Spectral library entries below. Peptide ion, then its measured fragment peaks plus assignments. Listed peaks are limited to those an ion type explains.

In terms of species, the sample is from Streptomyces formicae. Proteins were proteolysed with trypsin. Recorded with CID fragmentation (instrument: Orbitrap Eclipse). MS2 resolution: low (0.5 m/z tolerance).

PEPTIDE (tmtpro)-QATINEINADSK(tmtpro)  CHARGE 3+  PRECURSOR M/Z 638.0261
m/z=630.4, I=1000 "b9++" / m/z=538.4, I=786 "y2" / m/z=537.8, I=713 "b7++" / m/z=653.4, I=669 "y3" / m/z=481.3, I=605 "b6++" /
m/z=451.3, I=526 "y1" / m/z=731.4, I=443 "b11++ or y11-H2O++" / m/z=838.5, I=362 "y5" / m/z=961.5, I=294 "b6" / m/z=718.5, I=260 "b4" /
m/z=1074.6, I=260 "b7" / m/z=724.5, I=237 "y4" / m/z=594.8, I=205 "b8++" / m/z=962.5, I=120 "b6 isotope" / m/z=839.4, I=116 "y5 isotope" /
m/z=419.7, I=89 "y5++" / m/z=539.4, I=83 "y2 isotope" / m/z=820.5, I=78 "y5-H2O" / m/z=1075.5, I=72 "b7 isotope" / m/z=706.5, I=71 "y4-H2O" /
m/z=832.5, I=68 "b5" / m/z=719.5, I=66 "b4 isotope" / m/z=605.4, I=50 "b3" / m/z=725.5, I=38 "y4 isotope"
Conf.: secure

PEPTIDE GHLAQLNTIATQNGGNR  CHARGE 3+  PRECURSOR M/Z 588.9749
m/z=817.5, I=1000 "y8" / m/z=465.8, I=662 "y9++ or b9-H2O++" / m/z=746.4, I=506 "y7" / m/z=474.8, I=496 "b9++" / m/z=517.3, I=423 "y5" /
m/z=510.4, I=410 "b10++" / m/z=409.2, I=368 "y8++ or b8-H2O++" / m/z=799.4, I=358 "y8-H2O" / m/z=818.4, I=342 "y8 isotope" / m/z=418.2, I=329 "b8++" /
m/z=560.7, I=309 "b11++" / m/z=403.1, I=307 "y4" / m/z=645.3, I=303 "y6" / m/z=616.0, I=297 "b12-H2O++" / m/z=681.8, I=244 "b13++" /
m/z=948.5, I=241 "b9" / m/z=501.3, I=232 "b10-H2O++" / m/z=835.5, I=228 "b8" / m/z=551.8, I=193 "b11-H2O++" / m/z=1019.5, I=141 "b10" /
m/z=800.2, I=140 "y8-H2O isotope" / m/z=747.4, I=128 "y7 isotope" / m/z=949.6, I=98 "b9 isotope" / m/z=518.2, I=84 "y5 isotope" / m/z=734.4, I=73 "b7" /
m/z=620.4, I=68 "b6" / m/z=836.5, I=61 "b8 isotope"
Conf.: secure

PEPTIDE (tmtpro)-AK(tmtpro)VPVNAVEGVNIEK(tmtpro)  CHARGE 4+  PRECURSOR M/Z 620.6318
m/z=580.4, I=1000 "y2" / m/z=787.7, I=485 "b10++" / m/z=451.3, I=462 "y1" / m/z=694.5, I=247 "b8++" / m/z=759.0, I=228 "b9++" /
m/z=894.0, I=204 "b12++" / m/z=581.3, I=190 "y2 isotope" / m/z=807.5, I=149 "y4" / m/z=693.5, I=122 "y3" / m/z=644.8, I=103 "b7++" /
m/z=452.3, I=98 "y1 isotope" / m/z=552.4, I=79 "b5++" / m/z=596.7, I=60 "y8++" / m/z=404.2, I=56 "y4++" / m/z=808.4, I=42 "y4 isotope"
Conf.: secure